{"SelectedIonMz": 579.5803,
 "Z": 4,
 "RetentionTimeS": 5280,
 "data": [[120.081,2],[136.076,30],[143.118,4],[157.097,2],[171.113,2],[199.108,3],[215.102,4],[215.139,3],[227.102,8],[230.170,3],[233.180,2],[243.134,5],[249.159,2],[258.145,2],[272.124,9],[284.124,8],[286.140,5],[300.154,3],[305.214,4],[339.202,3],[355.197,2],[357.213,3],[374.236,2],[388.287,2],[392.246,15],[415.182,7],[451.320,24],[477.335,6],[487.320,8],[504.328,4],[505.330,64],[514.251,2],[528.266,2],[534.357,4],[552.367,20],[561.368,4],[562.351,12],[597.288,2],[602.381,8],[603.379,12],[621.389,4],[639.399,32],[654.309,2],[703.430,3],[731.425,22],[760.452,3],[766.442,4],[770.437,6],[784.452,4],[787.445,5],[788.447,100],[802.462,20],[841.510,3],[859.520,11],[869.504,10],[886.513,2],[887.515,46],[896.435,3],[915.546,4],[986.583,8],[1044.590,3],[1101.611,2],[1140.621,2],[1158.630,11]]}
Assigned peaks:
451.320,y1 +K(tmtpro)
552.367,y2 +T
639.399,y3 +S
802.462,y4 +Y
915.546,y5 +I
1044.590,y6 +E
392.246,b1 +(tmtpro)-S
505.330,b2 +L
602.381,b3 +P
731.425,b4 +E
788.447,b5 +G
887.515,b6 +V
986.583,b7 +V
1101.611,b8 +D
1158.630,b9 +G
534.357,y2-H2O
621.389,y3-H2O
784.452,y4-H2O
487.320,b2-H2O
770.437,b5-H2O
869.504,b6-H2O
1140.621,b9-H2O
477.335,a2
703.430,a4
760.452,a5
859.520,a6
143.118,internal GI-CO
157.097,internal GV
171.113,internal GI
199.108,internal PE-CO
215.102,internal VD
215.139,internal IE-CO
227.102,internal PE
243.134,internal IE
272.124,internal VDG
284.124,internal PEG
286.140,internal EGV
300.154,internal GIE
415.182,internal DGIE
597.288,internal PEGVVD
136.076,imm Y
305.214,cleaved tag
Candidates:
1. (tmtpro)-SLPEGVVDGIEIYSTK(tmtpro), firm, 99%
Chemical formula: C92[13C]14H173N19[15N]4O33 | Theoretical neutral mass: 2314.2917 Da | Error: +0.2 ppm | Share of listed intensity explained: 88% | Cleavages seen: 15 of 15 | Protein match: Inter-alpha-trypsin inhibitor heavy chain H3 (Itih3, Q63416) | Species: Rattus norvegicus | Precursor neutral mass: 2314.292 Da

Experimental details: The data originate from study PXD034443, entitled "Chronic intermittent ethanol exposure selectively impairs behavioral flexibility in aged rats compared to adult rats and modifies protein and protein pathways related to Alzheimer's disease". Sample from Rattus norvegicus. Recorded for this sample: material: hippocampus; time: aged (70 weeks old at start); tmt mix: ethanol gavage and water gavage rats; fraction: 24. The digesting enzyme was trypsin. Tandem mass spectra were obtained on Q Exactive HF.